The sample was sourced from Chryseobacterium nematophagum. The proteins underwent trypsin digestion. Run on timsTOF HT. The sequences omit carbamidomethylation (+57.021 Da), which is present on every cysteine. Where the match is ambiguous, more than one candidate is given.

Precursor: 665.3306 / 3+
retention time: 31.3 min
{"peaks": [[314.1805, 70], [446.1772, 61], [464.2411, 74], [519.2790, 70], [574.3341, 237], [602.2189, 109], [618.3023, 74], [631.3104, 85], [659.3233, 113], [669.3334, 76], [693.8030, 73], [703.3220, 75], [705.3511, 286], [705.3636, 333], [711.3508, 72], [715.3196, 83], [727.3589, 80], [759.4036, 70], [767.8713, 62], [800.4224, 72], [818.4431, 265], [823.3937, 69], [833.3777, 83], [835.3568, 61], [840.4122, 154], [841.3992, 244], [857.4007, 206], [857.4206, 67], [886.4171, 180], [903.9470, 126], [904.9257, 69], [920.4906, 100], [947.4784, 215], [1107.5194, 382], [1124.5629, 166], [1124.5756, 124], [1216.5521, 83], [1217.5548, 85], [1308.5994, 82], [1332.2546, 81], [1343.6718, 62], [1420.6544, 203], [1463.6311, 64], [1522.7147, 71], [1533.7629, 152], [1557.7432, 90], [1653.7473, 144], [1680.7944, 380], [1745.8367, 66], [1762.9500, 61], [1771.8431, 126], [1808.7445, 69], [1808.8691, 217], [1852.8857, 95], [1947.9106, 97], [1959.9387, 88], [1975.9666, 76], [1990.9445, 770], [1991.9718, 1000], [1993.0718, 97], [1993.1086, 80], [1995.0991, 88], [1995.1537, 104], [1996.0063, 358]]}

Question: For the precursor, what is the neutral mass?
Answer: (m/z − 1.00728) × 3 = 1992.970 Da.

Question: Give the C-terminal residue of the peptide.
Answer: K (lysine).

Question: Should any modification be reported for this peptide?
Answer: No, nothing to report.

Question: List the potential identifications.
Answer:
1. GKQFINAQCEIWDEKK: 99%

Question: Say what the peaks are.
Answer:
y8 1107.52
y13 1680.79
y5 705.35
y6 818.44
b5 574.33
y14 1808.87
y7 947.48
y11 1420.65
y12 1533.76
prec-H2O^3+ 659.32
y9-H2O 1217.55
y6-H2O 800.42
b7 759.40
b3 314.18
y4 519.28
y14^2+ 904.93

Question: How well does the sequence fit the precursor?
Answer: We calculate m/z 665.3315, so the error is -1.4 ppm.

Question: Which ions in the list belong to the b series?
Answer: b3, b5 and b7.

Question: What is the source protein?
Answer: PaaI family thioesterase (D1632_03010, A0A3M7LH84), residues 110 to 125.